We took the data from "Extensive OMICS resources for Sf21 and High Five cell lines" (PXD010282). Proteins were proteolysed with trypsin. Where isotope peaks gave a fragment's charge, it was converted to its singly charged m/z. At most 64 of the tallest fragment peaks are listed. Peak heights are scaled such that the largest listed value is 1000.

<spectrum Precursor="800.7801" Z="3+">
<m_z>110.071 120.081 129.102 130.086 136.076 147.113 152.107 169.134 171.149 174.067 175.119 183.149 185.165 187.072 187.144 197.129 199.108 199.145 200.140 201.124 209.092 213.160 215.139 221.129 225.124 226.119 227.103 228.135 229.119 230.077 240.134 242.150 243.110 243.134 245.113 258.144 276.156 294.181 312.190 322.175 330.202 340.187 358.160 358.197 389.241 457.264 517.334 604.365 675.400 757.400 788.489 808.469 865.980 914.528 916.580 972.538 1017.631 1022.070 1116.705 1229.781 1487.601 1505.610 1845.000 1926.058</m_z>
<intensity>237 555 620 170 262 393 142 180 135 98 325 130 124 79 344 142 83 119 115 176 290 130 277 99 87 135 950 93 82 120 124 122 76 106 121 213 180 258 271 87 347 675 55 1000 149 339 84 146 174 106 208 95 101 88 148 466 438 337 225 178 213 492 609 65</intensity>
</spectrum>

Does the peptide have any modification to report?
Yes, as follows: acetylation on the N-terminus.

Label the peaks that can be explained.
  147.113 y1
  276.156 y2
  389.241 y3
  517.334 y4
  604.365 y5
  675.400 y6
  788.489 y7
  916.580 y8
  1017.631 y9
  1116.705 y10
  1229.781 y11
  808.469 y14^2+
  865.980 y15^2+
  1845.000 y16
  972.538 y17^2+
  1022.070 y18^2+
  245.113 b2
  358.197 b3
  457.264 b4
  129.102 y1-18
  130.086 y1-17
  258.144 y2-18
  1926.058 y17-18
  227.103 b2-18
  340.187 b3-18
  330.202 a3
  171.149 int. VV-28
  185.165 int. IV-28
  187.144 int. TI-28
  197.129 int. TI-18
  199.145 int. VV
  201.124 int. VT
  213.160 int. IV
  215.139 int. TI
  225.124 int. EL-18
  230.077 int. ND
  243.134 int. EL

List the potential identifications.
[Acetyl]-TTIVVNDEQELVTKLASKIEK (confidence 0.99)

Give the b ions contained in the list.
b2, b3 and b4.